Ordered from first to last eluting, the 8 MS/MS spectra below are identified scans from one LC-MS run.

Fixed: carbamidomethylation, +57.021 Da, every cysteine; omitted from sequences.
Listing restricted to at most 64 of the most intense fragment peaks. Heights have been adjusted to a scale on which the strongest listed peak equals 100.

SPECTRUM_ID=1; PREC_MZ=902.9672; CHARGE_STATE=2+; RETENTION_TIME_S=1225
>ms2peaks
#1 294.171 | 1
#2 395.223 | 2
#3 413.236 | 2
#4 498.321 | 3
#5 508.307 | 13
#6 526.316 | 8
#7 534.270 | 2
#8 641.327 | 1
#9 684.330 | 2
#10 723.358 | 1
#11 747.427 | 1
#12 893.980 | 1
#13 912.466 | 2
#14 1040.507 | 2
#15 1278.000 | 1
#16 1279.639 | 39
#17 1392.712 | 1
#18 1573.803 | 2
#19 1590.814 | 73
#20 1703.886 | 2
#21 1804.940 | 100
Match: TLPTIPAAEVQAHNSQK (confidence 0.90)
PTMs: none
Theoretical neutral mass: 1803.9479 Da
Matched intensity: 97%
Cleavages seen: 6 of 16
From protein: Ceramide very long chain fatty acid hydroxylase (PDIGIT_LOCUS9601, A0A9W4XLL8)
Residues: 5-21
Ions assigned:
395.223,b4-18
413.236,b4
498.321,a5
508.307,b5-18
526.316,b5
684.330,y6
747.427,b8-18
893.980,p-18^2+
1040.507,y9
1279.639,y12
1392.712,y13
1573.803,y15-17
1590.814,y15
1703.886,y16
1804.940,p

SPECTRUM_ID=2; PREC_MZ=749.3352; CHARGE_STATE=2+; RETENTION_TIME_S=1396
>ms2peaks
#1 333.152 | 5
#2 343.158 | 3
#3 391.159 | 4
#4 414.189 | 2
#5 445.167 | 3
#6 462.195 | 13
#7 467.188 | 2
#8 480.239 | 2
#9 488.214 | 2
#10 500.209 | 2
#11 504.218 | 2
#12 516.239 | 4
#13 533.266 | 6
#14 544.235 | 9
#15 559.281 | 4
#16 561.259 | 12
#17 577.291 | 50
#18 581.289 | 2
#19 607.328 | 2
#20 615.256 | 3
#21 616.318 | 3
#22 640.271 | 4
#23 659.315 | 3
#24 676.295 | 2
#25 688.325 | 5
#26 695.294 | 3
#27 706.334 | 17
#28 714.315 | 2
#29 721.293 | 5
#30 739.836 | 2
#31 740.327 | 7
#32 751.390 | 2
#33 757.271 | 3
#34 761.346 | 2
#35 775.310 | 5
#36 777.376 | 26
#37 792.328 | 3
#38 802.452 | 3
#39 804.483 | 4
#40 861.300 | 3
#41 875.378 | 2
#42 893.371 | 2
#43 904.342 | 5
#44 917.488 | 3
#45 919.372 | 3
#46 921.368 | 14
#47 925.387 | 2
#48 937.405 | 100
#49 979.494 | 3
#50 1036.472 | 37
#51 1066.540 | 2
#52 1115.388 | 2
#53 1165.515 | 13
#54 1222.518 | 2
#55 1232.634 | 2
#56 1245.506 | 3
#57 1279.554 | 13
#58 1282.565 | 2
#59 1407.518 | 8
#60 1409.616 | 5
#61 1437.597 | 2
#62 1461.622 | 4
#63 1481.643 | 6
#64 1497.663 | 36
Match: AFNEVCAEPGFEK (confidence 0.99)
PTMs: only the fixed ones
Theoretical neutral mass: 1496.6606 Da
Matched intensity: 81%
Cleavages seen: 9 of 12
From protein: Orc1-like AAA ATPase domain-containing protein (PDIGIT_LOCUS6845, A0A9W4UCQ2)
Residues: 517-529
Ions assigned:
333.152,b3
343.158,int(NEV)
391.159,int(FNE)
445.167,b4-17
462.195,b4
480.239,y4
533.266,a5
544.235,b5-17
559.281,y5-18
561.259,b5
577.291,y5
640.271,y11^2+
688.325,y6-18
706.334,y6
721.293,b6
740.327,p-18^2+
775.310,b7-17
777.376,y7
792.328,b7
893.371,a8
904.342,b8-17
921.368,b8
937.405,y8
1036.472,y9
1165.515,y10
1222.518,b11
1279.554,y11
1409.616,y12-17
1497.663,p

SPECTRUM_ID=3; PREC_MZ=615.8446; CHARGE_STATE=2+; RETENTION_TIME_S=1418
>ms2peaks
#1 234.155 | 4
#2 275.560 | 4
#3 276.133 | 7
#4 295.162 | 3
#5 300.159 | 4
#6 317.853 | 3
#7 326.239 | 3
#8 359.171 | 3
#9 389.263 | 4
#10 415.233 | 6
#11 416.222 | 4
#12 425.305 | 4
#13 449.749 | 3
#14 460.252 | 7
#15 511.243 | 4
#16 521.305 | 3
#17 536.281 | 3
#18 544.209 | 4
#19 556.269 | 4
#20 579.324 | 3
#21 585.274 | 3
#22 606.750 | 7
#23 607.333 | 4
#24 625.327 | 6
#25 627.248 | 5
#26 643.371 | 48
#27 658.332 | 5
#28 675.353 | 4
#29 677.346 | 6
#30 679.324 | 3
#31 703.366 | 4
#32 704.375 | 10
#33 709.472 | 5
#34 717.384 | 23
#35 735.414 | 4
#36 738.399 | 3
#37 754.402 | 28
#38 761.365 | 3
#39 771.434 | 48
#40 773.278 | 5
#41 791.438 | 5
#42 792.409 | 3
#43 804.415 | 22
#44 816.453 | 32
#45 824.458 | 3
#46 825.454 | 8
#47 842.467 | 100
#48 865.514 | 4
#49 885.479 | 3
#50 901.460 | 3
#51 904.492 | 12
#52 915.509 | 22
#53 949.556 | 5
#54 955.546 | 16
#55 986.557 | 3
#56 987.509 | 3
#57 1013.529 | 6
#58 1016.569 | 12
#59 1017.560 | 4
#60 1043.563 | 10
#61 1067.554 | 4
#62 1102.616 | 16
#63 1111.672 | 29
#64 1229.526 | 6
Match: GAFLAQSPQLAK (confidence 0.99)
PTMs: none
Theoretical neutral mass: 1229.6768 Da
Matched intensity: 48%
Cleavages seen: 7 of 11
From protein: Aspartate--tRNA ligase, cytoplasmic (PDIGIT_LOCUS4594, A0A9W4XK82)
Residues: 424-435
Ions assigned:
276.133,b3
460.252,b5
607.333,p-17^2+
643.371,y6
675.353,b7
754.402,y7-17
771.434,y7
824.458,y8-18
825.454,y8-17
842.467,y8
955.546,y9
1013.529,b10
1067.554,b11-17
1102.616,y10
Probable second peptide in the scan: VILVTGGNTGLGK, 2+, precursor 614.86. Ions: b3 326.239, y8 703.366, y9 804.415, y11 1016.569

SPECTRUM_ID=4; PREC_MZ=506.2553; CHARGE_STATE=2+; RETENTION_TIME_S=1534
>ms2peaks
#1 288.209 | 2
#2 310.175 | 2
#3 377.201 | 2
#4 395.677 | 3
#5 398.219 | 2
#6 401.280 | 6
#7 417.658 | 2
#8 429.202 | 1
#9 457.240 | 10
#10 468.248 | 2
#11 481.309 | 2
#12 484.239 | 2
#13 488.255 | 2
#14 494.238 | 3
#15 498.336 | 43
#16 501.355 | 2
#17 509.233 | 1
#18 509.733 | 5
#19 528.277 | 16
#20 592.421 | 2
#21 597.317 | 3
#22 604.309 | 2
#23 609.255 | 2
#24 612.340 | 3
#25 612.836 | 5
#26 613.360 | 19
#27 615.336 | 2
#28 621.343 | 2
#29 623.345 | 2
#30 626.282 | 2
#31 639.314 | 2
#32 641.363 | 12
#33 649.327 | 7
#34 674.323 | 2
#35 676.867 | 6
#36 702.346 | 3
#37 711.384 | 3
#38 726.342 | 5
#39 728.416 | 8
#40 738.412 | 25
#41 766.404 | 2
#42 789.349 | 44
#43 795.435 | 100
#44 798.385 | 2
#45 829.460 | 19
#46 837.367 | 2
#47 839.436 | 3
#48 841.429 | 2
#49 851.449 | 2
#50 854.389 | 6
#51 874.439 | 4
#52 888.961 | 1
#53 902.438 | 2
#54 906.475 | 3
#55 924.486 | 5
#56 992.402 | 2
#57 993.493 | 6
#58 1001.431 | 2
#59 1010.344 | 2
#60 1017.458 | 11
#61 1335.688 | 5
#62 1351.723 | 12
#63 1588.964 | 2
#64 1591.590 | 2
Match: SEGPLAFYK (confidence 0.99)
PTMs: none
Theoretical neutral mass: 1010.5073 Da
Matched intensity: 39%
Cleavages seen: 7 of 8
From protein: Mitochondrial carnitine/acylcarnitine carrier protein (PDIGIT_LOCUS12117, A0A9W4UN18)
Residues: 64-72
Ions assigned:
310.175,y2
398.219,y7^2+
457.240,y3
484.239,b5
528.277,y4
641.363,y5
702.346,b7
738.412,y6
795.435,y7
906.475,y8-18
924.486,y8
Probable second peptide in the scan: YQRPEDIDPILR, 3+, precursor 505.59. Ions: y4 498.336, y5 613.360, b5 674.323, b6 789.349, b7 902.438, b8 1017.458, y11 1351.723

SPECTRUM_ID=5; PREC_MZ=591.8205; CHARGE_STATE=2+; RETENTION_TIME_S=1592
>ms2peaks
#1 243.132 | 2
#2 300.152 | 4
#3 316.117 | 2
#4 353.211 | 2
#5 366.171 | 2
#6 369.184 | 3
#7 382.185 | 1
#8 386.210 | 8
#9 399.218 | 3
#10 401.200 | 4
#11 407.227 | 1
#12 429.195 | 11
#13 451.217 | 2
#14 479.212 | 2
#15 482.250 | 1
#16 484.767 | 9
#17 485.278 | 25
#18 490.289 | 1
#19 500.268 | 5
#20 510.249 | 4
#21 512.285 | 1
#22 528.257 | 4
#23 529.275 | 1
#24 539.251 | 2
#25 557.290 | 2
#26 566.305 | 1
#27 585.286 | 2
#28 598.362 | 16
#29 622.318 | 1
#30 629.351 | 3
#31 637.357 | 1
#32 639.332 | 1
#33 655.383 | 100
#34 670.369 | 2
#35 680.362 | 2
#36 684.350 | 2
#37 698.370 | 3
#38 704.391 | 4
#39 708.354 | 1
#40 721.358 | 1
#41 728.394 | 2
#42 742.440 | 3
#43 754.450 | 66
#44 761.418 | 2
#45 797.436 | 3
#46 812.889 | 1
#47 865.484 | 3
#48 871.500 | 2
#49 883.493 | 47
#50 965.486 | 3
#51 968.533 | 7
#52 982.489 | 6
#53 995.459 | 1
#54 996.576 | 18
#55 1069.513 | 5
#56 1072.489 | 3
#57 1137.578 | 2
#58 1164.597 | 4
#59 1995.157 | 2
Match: GELEVGIVGGPR (confidence 0.99)
PTMs: none
Theoretical neutral mass: 1181.6404 Da
Matched intensity: 80%
Cleavages seen: 7 of 11
From protein: Proteasome alpha-type subunits domain-containing protein (PDIGIT_LOCUS7254, A0A9W4UE19)
Residues: 307-318
Ions assigned:
243.132,int(EL)
300.152,b3
369.184,y4-17
386.210,y4
399.218,int(LEVG)
401.200,a4
429.195,b4
485.278,y5
500.268,a5
510.249,b5-18
528.257,b5
557.290,a6
585.286,b6
598.362,y6
655.383,y7
670.369,a7
680.362,b7-18
698.370,b7
754.450,y8
797.436,b8
865.484,y9-18
883.493,y9
996.576,y10
Probable second peptide in the scan: LSDYLPSPYK, 2+, precursor 591.80. Ions: y3 407.227, b4 479.212, y6 704.391, y9 1069.513

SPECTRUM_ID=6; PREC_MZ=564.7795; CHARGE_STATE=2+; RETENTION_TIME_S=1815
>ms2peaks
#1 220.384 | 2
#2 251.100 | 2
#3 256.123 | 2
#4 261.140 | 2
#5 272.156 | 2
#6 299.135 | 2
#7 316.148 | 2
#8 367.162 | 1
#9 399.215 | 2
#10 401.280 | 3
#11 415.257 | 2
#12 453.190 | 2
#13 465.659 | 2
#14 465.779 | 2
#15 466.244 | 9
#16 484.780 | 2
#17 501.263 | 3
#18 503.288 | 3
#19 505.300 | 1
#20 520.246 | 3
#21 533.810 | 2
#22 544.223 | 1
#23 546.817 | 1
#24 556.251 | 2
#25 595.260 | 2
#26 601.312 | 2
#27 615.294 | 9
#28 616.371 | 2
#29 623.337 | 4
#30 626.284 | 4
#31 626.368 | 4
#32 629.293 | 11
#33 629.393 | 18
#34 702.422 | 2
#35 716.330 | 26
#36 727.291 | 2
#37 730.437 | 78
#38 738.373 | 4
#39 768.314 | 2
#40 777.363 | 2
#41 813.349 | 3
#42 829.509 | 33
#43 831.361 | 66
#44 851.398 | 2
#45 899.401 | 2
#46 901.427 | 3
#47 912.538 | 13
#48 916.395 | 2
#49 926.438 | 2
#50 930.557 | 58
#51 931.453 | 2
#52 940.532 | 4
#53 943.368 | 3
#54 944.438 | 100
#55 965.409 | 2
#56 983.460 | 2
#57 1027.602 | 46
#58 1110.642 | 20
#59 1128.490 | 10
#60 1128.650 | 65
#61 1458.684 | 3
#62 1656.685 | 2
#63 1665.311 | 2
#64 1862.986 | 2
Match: AILDSYFSGR (confidence 0.99)
PTMs: none
Theoretical neutral mass: 1127.5611 Da
Matched intensity: 33%
Cleavages seen: 5 of 9
From protein: Formate dehydrogenase (PDIGIT_LOCUS6653, A0A9W4XM58)
Residues: 330-339
Ions assigned:
316.148,int(LDS)
466.244,y4
629.293,y5
716.330,y6
813.349,y7-18
831.361,y7
926.438,y8-18
944.438,y8

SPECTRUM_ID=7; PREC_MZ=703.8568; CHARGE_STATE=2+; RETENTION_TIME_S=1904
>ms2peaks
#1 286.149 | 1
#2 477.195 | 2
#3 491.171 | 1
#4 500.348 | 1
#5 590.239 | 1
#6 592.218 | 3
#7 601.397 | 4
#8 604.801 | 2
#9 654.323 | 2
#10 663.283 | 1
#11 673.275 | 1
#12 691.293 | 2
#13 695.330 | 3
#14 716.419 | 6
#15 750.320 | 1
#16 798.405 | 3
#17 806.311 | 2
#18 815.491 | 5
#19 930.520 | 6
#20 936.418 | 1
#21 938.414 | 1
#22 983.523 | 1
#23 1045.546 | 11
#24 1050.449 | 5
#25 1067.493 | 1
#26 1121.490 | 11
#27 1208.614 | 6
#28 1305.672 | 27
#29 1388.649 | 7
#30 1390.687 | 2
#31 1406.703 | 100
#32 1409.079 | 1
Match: TPYDDVDTVLIR (confidence 0.99)
PTMs: none
Theoretical neutral mass: 1405.7089 Da
Matched intensity: 83%
Cleavages seen: 8 of 11
From protein: Isocitrate dehydrogenase [NAD] subunit 2, mitochondrial (PDIGIT_LOCUS154, A0A9W4XFY5)
Residues: 155-166
Ions assigned:
477.195,b4
491.171,int(PYDD)
500.348,y4
590.239,int(PYDDV)
592.218,b5
601.397,y5
604.801,y10^2+
673.275,b6-18
691.293,b6
695.330,p-17^2+
716.419,y6
806.311,b7
815.491,y7
930.520,y8
1045.546,y9
1208.614,y10
1305.672,y11
1406.703,p

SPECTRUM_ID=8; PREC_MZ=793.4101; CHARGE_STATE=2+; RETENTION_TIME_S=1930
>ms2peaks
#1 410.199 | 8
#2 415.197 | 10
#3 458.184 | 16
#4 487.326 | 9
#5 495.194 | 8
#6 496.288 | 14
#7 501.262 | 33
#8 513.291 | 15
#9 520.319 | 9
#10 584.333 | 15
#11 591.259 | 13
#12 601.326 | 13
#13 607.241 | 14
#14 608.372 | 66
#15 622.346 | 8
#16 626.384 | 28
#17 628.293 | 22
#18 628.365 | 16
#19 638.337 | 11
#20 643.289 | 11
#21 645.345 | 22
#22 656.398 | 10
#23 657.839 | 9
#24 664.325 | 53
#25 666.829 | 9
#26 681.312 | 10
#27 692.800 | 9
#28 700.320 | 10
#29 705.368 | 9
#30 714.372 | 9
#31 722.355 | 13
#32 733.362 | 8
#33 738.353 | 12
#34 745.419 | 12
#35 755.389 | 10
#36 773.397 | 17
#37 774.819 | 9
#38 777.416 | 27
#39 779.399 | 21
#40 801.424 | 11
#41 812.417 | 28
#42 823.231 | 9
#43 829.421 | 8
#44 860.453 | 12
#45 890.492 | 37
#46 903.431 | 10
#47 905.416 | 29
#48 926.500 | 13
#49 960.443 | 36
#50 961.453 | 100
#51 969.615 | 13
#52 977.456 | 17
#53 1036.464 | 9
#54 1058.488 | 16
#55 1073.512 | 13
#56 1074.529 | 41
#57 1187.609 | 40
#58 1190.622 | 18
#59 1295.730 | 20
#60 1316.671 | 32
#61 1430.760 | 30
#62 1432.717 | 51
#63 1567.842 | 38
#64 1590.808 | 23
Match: ASIQILGMQGVDPEK (confidence 0.90)
PTMs: none
Theoretical neutral mass: 1584.8181 Da
Matched intensity: 14%
Cleavages seen: 5 of 14
From protein: Monothiol glutaredoxin-5, mitochondrial (PDIGIT_LOCUS11315, A0A9W4UPV0)
Residues: 71-85
Ions assigned:
608.372,b6-18
626.384,b6
657.839,y12^2+
705.368,y13-18^2+
714.372,y13^2+
903.431,y8
960.443,y9
1073.512,y10

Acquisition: Species sampled: Periconia digitata. Digestion of the proteins employed trypsin. MS instrument: timsTOF Pro.